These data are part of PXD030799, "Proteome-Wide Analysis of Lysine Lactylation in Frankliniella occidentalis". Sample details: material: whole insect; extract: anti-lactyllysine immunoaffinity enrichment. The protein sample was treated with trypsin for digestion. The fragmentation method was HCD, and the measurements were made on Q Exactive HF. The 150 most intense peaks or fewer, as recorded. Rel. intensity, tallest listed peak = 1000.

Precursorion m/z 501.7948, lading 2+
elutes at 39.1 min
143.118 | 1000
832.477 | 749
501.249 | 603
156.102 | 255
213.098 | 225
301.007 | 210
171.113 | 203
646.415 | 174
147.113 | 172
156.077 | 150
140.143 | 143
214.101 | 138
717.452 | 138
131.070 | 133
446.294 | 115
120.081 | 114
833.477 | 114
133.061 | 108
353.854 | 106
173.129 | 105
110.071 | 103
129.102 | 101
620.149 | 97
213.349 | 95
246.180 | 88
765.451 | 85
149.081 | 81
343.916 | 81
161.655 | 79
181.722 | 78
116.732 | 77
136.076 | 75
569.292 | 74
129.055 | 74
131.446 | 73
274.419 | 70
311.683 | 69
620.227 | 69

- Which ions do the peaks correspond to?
    129.102 y1-H2O
  143.118 a2
  147.113 y1
  171.113 b2
  246.180 y2
  446.294 y4
  646.415 y5
  717.452 y6
  832.477 y7
  833.477 y7 13C

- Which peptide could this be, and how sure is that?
  GIDAK[+72.0211]SLVK
ID confidence: 0.90
Other contenders: -

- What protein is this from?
  Ryanodine receptor (LOC113213149, A0A9C6U8W4, Frankliniella occidentalis), residues 2813 to 2821 (shared; other genes: 1).

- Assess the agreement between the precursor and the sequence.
  Calculation gives m/z 501.7951, hence an error of -0.7 ppm.

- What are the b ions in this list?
  b2.

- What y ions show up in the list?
  y1, y2, y4, y5, y6 and y7.